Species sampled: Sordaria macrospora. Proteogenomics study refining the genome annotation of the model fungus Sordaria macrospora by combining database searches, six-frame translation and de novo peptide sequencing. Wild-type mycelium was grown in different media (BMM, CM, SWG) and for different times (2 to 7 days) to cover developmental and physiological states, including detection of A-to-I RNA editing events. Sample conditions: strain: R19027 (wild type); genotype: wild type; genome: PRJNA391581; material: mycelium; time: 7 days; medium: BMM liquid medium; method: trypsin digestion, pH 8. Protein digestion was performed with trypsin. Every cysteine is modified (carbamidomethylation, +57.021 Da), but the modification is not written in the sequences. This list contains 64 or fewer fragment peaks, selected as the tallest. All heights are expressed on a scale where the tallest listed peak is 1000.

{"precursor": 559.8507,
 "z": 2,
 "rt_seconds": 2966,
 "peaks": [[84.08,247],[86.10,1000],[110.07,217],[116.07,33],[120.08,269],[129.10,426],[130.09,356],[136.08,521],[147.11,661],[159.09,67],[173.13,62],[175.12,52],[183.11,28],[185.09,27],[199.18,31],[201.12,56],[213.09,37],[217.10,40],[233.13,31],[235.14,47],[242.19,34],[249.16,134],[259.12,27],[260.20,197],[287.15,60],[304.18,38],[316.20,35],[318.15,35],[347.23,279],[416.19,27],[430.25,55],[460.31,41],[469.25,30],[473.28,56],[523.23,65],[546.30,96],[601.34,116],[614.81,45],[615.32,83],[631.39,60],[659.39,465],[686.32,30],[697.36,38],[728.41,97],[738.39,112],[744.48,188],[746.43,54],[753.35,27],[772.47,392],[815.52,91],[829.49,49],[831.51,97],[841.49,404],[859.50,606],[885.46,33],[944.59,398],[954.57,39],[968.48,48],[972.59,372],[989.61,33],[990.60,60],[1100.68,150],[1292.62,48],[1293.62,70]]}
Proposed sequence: FRELLISLK, very high, 99%
Intensity explained: 73% | From protein: Clathrin light chain (SMACR_04471, A0A8S8ZYA3) | Species: Sordaria macrospora | Neutral mass: 1117.687 Da | Order not shown by the fragments: F1-R2, E3-L4
Ions assigned: 86.10 imm L/I, 147.11 y_1, 859.50 b_7, 659.39 b_5, 129.10 y_1-H2O, 841.49 b_7-H2O, 944.59 a_8, 772.47 b_6, 972.59 b_8, 130.09 y_1-NH3, 347.23 y_3, 120.08 imm F, 84.08 imm K-NH3, 260.20 y_2, 744.48 a_6, 831.51 a_7, 546.30 b_4, 815.52 y_7, 173.13 internal-IS-CO, 287.15 b_2-NH3, 631.39 a_5, 201.12 internal-IS, 430.25 b_7++, 460.31 y_4, 954.57 b_8-H2O, 304.18 b_2, 242.19 y_2-H2O, 183.11 internal-IS-H2O, 416.19 b_3-NH3